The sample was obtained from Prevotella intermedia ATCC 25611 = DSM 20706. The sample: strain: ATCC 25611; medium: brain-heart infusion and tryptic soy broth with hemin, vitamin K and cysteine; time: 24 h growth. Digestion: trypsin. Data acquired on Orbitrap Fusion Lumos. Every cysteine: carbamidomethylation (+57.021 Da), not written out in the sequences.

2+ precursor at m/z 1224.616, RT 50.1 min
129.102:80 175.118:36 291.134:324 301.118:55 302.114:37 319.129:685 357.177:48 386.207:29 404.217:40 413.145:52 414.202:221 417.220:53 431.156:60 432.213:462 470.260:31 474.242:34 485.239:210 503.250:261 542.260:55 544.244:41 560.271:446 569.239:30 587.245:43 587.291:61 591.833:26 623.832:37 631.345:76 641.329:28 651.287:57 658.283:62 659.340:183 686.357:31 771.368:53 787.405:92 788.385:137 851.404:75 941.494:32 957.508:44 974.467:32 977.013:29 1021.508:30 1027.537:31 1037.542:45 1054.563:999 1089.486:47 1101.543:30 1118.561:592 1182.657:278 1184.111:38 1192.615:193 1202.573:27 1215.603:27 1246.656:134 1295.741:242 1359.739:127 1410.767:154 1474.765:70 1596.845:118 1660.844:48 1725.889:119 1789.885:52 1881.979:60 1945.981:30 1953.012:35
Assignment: [Delta:H(2)C(2)]-EYLAGVEWDIKPGITVSM[Oxidation]GGQR, probability 0.90
PTMs: an acetaldehyde adduct on the N-terminus and oxidation on M18 | Explained intensity: 93% | Bond coverage: 15 of 21 | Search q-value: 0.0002 | Precursor neutral mass: 2447.217 Da
Assignments:
  1054.563 y11-CH4SO
  319.129 b2
  1118.561 y11
  432.213 b3
  560.271 b5
  291.134 a2
  1182.657 y12-CH4SO
  503.250 b4
  1295.741 y13-CH4SO
  414.202 b3-H2O
  485.239 b4-H2O
  1192.615 prec-CH4SO^2+
  659.340 b6
  1410.767 y14-CH4SO
  788.385 b7
  1246.656 y12
  1359.739 y13
  1725.889 y16-CH4SO
  1596.845 y15-CH4SO
  787.405 y8-CH4SO
  631.345 a6
  851.404 y8
  1474.765 y14
  587.291 y6-CH4SO
  431.156 internal EWD
  1881.979 y18-CH4SO
  651.287 y6
  542.260 b5-H2O
  301.118 b2-H2O
  417.220 y4
  1789.885 y16
  413.145 internal EWD-H2O
  357.177 internal AGVE
  1660.844 y15
  1089.486 b9
  957.508 y10-CH4SO
  544.244 internal EWDI
  404.217 a3
  302.114 internal WD
  623.832 y12^2+
  175.118 y1
  1953.012 y19-CH4SO
  974.467 b8
  686.357 y7-CH4SO
  1945.981 y18
  1021.508 y10
  1101.543 y11-NH3
  641.329 b6-H2O
  1215.603 prec-H2O^2+
  1202.573 b10
  591.833 y12-CH4SO^2+